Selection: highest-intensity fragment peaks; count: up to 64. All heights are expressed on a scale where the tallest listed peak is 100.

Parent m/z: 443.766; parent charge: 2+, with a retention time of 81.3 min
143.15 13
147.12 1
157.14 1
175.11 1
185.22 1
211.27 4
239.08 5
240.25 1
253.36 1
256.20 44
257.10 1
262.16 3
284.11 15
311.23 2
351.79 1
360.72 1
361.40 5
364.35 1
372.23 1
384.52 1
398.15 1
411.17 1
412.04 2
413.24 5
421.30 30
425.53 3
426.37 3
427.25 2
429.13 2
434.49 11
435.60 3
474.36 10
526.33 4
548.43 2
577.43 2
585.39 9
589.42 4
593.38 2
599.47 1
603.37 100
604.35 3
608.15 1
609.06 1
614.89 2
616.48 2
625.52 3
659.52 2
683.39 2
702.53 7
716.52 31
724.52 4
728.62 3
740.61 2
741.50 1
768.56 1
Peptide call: [Carbamidomethyl]-ILEIVDK
Match confidence: 85%
Mods: carbamidomethylation on the N-terminus
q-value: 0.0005
Protein match: Cell division protein FtsZ (ftsZ, P17865)
Organism: Bacillus subtilis
Residues whose order the peaks leave open: D6-K7
Assigned peaks: a1 = 143.15, a2 = 256.20, y2 = 262.16, b2 = 284.11, b3 = 413.24, y4 = 474.36, b4 = 526.33, y5-18 = 585.39, y5 = 603.37, y5 13C = 604.35, b5 = 625.52, y6 = 716.52

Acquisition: The sample was sourced from Bacillus subtilis subsp. subtilis str. 168. Sample details: strain: 168 trp+; material: cells; extract: trypsin digest; method: LTQ Orbitrap Elite, CID. The protein sample was treated with trypsin for digestion. The technique used to fragment the peptides was CID. Fragment tolerance: 0.5 m/z.